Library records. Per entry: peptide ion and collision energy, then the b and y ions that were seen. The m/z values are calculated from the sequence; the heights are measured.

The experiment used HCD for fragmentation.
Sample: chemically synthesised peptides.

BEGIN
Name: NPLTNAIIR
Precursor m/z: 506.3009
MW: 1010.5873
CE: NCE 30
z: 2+
# mz  rel_int  Annotation
687.415  9999  y6
586.367  5200  y5
449.279  3501  y8^2
800.499  3401  y7
472.324  3200  y4
325.187  1800  b3
175.119  1700  y1
288.203  1700  y2
401.287  1600  y3
212.103  1500  b2
426.235  500  b4
897.552  300  y8
END

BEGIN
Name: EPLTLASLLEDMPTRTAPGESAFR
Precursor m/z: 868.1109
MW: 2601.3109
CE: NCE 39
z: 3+
# mz  rel_int  Annotation
710.854  9999  y13^2
175.119  4599  y1
1025.007  4099  y19^2
989.489  3300  y18^2
480.257  2300  y4
763.373  2300  y7
1081.549  2199  y20^2
768.367  1500  y14^2
889.431  1500  y16^2
935.458  1400  y9
645.333  1200  y12^2
834.410  1100  y8
945.973  1000  y17^2
1132.073  1000  y21^2
227.103  700  b2
832.888  700  y15^2
1188.615  600  y22^2
441.234  400  b4
340.187  300  b3
393.224  300  y3
666.321  200  y6
END

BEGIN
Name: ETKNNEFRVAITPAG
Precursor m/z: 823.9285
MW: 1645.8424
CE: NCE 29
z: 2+
# mz  rel_int  Annotation
244.129  9999  y3
345.177  3200  y4
1403.728  2900  b12
702.367  1999  b12^2
1302.680  1999  b11
1288.664  1100  y12
595.302  1000  b10^2
708.883  900  y13^2
1174.621  900  y11
651.844  800  b11^2
786.412  800  b14^2
931.536  700  y9
1189.596  500  b10
750.894  400  b13^2
759.407  400  y14^2
1060.579  400  y10
784.468  300  y8
1019.490  300  b8
1118.559  300  b9
359.193  200  b3
473.235  200  b4
559.783  200  b9^2
716.321  200  b6
147.076  100  y2
231.098  100  b2
END

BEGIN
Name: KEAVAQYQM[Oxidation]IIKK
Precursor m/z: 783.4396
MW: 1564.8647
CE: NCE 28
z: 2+
# mz  rel_int  Annotation
275.208  9999  y2
1138.629  9999  y9
719.392  6997  y12^2
428.250  6000  b4
939.533  4833  y7
533.255  4332  b9^2
1291.672  4166  b11
388.292  3999  y3
654.871  3999  y11^2
1067.592  3999  y8
329.182  3832  b3
258.145  3498  b2
1178.587  3332  b10
499.287  3165  b5
147.113  2833  y1
776.470  2833  y6
1308.734  2833  y11
627.346  2500  b6
790.409  2333  b7
1237.697  2333  y10
1065.503  2166  b9
589.797  1833  b10^2
918.468  1500  b8
501.376  1333  y4
569.818  1333  y9^2
648.411  1333  y5
710.387  1166  b12^2
619.352  1000  y10^2
1437.777  1000  y12
459.738  833  b8^2
534.299  500  y8^2
1419.766  500  b12
646.339  333  b11^2
END

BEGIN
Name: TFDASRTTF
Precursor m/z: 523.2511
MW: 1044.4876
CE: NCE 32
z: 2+
# mz  rel_int  Annotation
797.379  9999  y7
682.352  3000  y6
611.315  1200  y5
249.123  1000  b2
364.150  700  b3
944.447  700  y8
779.368  500  b7
166.086  400  y1
524.283  200  y4
880.416  200  b8
267.134  100  y2
678.321  100  b6
END

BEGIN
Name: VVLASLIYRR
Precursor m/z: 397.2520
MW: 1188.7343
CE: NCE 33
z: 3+
# mz  rel_int  Annotation
496.306  9999  y8^2
439.764  3501  y7^2
175.119  2900  y1
545.840  2500  y9^2
199.144  1300  b2
404.245  1300  y6^2
807.484  800  y6
494.283  700  y3
878.521  700  y7
607.367  500  y4
360.729  400  y5^2
331.220  200  y2
720.452  200  y5
END